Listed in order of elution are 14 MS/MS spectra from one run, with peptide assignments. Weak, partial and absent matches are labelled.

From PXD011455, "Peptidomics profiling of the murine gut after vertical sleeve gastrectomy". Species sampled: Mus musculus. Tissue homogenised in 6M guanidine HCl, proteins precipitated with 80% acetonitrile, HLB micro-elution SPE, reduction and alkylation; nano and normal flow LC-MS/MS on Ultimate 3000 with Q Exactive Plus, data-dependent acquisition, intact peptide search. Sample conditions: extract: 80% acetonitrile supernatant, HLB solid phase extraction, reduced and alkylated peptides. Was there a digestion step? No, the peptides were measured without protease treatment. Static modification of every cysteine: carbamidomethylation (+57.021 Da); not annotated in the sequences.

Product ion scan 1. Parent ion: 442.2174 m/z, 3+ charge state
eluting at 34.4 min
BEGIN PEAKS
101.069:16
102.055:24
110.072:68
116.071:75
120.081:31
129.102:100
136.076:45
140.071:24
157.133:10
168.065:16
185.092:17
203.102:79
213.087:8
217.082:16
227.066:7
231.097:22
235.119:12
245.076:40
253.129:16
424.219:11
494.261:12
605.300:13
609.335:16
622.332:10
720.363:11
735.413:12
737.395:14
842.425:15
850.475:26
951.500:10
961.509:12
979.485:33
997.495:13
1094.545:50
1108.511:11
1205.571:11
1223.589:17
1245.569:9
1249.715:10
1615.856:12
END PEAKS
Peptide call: TEDELQDKIHP (0.99)
Taxon: Bos taurus; Neutral mass: 1323.630 Da
Peak identities: {"102.055": "Imm-E", "110.072": "Imm-H", "116.071": "y1", "203.102": "a2", "213.087": "b2-H2O", "217.082": "int. ED-CO", "227.066": "int. ED-H2O", "231.097": "b2", "235.119": "y2-H2O", "245.076": "int. ED", "253.129": "y2", "609.335": "y5", "720.363": "y6-NH3", "737.395": "y6", "850.475": "y7", "961.509": "y8-H2O", "1094.545": "y9", "1205.571": "y10-H2O", "1223.589": "y10"}

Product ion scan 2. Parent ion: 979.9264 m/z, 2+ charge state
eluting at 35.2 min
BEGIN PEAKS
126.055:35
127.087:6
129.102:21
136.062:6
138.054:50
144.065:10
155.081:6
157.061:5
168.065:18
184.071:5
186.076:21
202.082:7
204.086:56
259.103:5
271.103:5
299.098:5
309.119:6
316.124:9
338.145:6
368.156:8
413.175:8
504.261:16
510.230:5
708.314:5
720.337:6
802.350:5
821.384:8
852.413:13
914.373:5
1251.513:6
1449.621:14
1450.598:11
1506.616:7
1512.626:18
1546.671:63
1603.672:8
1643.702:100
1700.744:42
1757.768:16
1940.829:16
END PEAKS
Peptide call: GGSGGPARCPLCQEPFPDG (0.55)
Neutral mass: 1957.838 Da
Peak identities: {"184.071": "b3-H2O", "202.082": "b3", "259.103": "b4", "316.124": "b5", "413.175": "b6", "1546.671": "y13", "1700.744": "y15", "1757.768": "y16"}

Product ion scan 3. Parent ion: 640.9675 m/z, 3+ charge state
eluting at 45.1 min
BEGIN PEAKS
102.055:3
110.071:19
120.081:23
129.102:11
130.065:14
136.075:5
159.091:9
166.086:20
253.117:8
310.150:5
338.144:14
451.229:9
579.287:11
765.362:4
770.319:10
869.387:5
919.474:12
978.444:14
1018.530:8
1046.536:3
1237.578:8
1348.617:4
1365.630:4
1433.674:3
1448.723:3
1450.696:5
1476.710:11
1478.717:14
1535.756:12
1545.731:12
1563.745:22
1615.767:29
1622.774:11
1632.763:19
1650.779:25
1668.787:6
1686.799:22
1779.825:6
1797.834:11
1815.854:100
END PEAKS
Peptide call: none found
Neutral mass: 1919.881 Da

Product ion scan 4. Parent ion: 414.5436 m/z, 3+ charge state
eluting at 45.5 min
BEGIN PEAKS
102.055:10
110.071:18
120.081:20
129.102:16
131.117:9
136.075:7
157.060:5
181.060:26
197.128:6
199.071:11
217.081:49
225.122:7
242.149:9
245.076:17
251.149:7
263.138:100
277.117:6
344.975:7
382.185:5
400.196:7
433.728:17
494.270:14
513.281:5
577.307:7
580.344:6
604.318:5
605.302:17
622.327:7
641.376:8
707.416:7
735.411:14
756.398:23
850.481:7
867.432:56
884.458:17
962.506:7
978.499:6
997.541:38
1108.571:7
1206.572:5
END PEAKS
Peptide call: DELQDKIHPF (0.99)
Taxon: Bos taurus; Neutral mass: 1240.609 Da
Peak identities: {"102.055": "Imm-E", "110.071": "Imm-H", "120.081": "Imm-F", "217.081": "a2", "242.149": "int. LQ", "245.076": "b2", "251.149": "int. IH", "263.138": "y2", "382.185": "y3-H2O", "400.196": "y3", "433.728": "y7-H2O²⁺", "494.270": "int. DKIH", "513.281": "y4", "641.376": "y5", "756.398": "y6", "867.432": "y7-NH3", "884.458": "y7", "997.541": "y8", "1108.571": "y9-H2O"}

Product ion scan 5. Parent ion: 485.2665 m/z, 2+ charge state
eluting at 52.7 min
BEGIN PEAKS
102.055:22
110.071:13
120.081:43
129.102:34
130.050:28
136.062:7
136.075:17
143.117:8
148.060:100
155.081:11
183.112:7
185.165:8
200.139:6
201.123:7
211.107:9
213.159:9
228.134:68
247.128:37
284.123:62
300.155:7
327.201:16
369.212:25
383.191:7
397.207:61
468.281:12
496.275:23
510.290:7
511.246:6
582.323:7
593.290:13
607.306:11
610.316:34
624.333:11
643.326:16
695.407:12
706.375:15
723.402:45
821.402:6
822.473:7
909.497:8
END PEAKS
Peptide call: LNVPGEIVE (0.90)
Taxon: Bos taurus; Neutral mass: 968.518 Da
Peak identities: {"102.055": "Imm-E", "130.050": "y1-H2O", "148.060": "y1", "155.081": "int. PG", "185.165": "int. IV-CO", "200.139": "a2", "211.107": "b2-NH3", "213.159": "int. IV", "228.134": "b2", "247.128": "y2", "284.123": "int. PGE", "300.155": "int. GEI", "327.201": "b3", "383.191": "int. VPGE", "397.207": "int. PGEI", "496.275": "int. PGEIV", "582.323": "a6", "593.290": "b6-NH3", "610.316": "b6", "643.326": "y6", "695.407": "a7", "706.375": "b7-NH3", "723.402": "b7", "822.473": "b8"}

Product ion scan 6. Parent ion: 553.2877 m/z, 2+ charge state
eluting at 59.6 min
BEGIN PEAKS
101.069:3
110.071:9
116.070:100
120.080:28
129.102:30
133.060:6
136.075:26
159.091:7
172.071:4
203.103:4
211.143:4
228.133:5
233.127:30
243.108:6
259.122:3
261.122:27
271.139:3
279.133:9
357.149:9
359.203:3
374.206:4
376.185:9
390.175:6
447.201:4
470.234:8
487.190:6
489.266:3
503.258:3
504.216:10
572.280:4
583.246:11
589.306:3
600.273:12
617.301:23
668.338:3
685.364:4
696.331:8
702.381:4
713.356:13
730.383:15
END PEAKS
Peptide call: INNQFLPYP (0.95)
Taxon: Bos taurus; Neutral mass: 1104.561 Da
Peak identities: {"116.070": "y1", "120.080": "Imm-F", "136.075": "Imm-Y", "211.143": "int. LP", "228.133": "b2", "243.108": "int. NQ", "261.122": "y2-H2O", "279.133": "y2", "357.149": "int. NNQ", "374.206": "int. LPY", "376.185": "y3", "390.175": "int. NQF", "470.234": "b4", "489.266": "y4", "503.258": "int. NQFL", "504.216": "int. NNQF", "589.306": "a5", "600.273": "b5-NH3", "617.301": "b5", "713.356": "b6-NH3", "730.383": "b6"}

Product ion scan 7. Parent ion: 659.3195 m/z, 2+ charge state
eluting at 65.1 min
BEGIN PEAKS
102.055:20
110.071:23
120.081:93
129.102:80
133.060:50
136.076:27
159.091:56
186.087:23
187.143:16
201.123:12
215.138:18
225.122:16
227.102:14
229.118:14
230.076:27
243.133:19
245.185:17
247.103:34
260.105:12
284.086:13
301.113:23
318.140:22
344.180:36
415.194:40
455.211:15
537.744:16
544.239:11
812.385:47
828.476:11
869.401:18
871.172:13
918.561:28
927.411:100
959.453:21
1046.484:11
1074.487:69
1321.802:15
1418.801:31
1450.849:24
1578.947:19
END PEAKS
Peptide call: IDWIEETIANN (0.95)
Neutral mass: 1316.624 Da
Peak identities: {"102.055": "Imm-E", "133.060": "y1", "159.091": "Imm-W", "201.123": "a2", "229.118": "b2", "230.076": "y2-NH3", "247.103": "y2", "301.113": "y3-NH3", "318.140": "y3", "344.180": "int. ETI", "415.194": "b3", "544.239": "int. DWIE", "869.401": "b7-H2O"}

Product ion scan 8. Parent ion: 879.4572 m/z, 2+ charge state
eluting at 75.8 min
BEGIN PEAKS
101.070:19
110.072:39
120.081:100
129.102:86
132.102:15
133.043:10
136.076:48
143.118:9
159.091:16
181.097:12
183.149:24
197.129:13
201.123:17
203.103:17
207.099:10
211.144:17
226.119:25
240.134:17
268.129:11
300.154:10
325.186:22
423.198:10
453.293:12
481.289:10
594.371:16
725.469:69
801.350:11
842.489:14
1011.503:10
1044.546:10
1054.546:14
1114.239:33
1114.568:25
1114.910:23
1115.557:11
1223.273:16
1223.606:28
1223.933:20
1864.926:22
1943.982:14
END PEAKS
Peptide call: no confident match
Neutral mass: 1756.900 Da

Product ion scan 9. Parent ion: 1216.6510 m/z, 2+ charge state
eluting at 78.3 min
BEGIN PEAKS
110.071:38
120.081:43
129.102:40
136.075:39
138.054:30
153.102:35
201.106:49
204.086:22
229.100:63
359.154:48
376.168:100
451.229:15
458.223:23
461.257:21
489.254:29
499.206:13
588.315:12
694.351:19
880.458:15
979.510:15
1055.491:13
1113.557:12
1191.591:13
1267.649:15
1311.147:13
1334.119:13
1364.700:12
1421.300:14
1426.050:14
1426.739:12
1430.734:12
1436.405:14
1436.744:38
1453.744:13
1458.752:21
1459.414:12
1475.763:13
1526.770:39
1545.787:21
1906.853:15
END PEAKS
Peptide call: unassigned
Neutral mass: 2431.287 Da

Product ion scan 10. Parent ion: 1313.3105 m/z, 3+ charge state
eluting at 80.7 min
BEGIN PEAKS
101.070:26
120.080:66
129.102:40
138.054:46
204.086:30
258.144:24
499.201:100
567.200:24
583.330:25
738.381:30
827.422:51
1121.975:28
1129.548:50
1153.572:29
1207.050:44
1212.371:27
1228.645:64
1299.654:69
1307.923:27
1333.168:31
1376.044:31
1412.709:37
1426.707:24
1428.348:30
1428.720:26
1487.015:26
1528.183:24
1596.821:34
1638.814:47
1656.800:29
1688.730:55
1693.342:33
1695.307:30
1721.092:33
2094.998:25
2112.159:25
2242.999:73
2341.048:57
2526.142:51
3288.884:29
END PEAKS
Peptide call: no peptide assigned
Neutral mass: 3936.910 Da

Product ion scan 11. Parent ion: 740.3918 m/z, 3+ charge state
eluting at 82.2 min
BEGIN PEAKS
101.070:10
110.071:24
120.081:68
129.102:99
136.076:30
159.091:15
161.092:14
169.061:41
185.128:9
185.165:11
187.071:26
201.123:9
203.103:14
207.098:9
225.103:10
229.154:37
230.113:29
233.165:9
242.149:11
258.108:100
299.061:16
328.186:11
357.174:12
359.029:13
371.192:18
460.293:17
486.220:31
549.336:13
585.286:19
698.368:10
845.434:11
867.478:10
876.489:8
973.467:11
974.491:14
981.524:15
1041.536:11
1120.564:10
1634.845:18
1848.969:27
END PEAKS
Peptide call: [+42.0106]-SGALDVLQMKEEDVLKFLAA (0.90)
Taxon: Mus musculus; Neutral mass: 2218.154 Da
Peak identities: {"101.070": "Imm-Q", "120.081": "Imm-F", "161.092": "y2", "169.061": "b2-H2O", "185.128": "int. AL", "187.071": "b2", "230.113": "a3", "242.149": "int. LQ", "258.108": "b3", "328.186": "int. LDV", "357.174": "int. GALD", "371.192": "b4", "460.293": "int. KFLA", "486.220": "b5", "549.336": "y5", "585.286": "b6", "698.368": "b7", "867.478": "y15²⁺", "981.524": "y17²⁺", "1848.969": "y16"}

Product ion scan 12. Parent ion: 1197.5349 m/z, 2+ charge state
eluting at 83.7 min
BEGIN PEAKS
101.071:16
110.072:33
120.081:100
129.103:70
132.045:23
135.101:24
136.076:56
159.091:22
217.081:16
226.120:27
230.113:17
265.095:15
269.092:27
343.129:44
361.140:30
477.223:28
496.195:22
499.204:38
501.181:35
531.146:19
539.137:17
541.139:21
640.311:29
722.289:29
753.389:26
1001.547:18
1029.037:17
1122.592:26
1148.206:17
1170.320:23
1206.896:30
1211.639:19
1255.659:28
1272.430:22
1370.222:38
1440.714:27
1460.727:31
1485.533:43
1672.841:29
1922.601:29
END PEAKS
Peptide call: none found
Neutral mass: 2393.055 Da

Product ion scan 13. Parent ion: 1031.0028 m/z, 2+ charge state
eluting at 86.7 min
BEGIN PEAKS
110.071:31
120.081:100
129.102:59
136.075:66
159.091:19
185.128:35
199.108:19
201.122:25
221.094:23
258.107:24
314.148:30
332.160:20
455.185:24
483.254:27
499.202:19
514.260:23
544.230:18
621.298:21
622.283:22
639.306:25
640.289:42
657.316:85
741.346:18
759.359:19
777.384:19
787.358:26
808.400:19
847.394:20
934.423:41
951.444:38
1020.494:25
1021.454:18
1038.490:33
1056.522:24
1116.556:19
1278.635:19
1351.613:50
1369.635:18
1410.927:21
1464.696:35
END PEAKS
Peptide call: SSPTGNIFFSPFSISSALAM (0.90)
Taxon: Mus musculus; Neutral mass: 2059.991 Da
Peak identities: {"120.081": "Imm-F", "185.128": "int. AL", "199.108": "int. PT", "201.122": "int. SI", "221.094": "y2", "314.148": "int. FSP-H2O", "332.160": "int. FSP", "483.254": "int. PTGNI", "544.230": "b6", "639.306": "b7-H2O", "640.289": "b7-NH3", "657.316": "b7", "787.358": "b8-NH3", "934.423": "b9-NH3", "951.444": "b9", "1021.454": "b10-NH3", "1038.490": "b10", "1351.613": "b13-H2O", "1369.635": "b13", "1464.696": "b14-H2O"}

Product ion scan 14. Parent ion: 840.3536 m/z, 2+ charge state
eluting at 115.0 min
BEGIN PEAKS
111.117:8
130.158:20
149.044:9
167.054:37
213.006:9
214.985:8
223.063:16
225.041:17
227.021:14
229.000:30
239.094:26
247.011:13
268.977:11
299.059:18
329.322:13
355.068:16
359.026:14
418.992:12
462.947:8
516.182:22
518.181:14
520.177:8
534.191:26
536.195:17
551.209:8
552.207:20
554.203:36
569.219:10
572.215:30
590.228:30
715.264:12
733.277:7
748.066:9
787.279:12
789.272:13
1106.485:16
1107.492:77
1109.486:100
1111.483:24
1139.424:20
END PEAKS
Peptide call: unidentified
Neutral mass: 1678.693 Da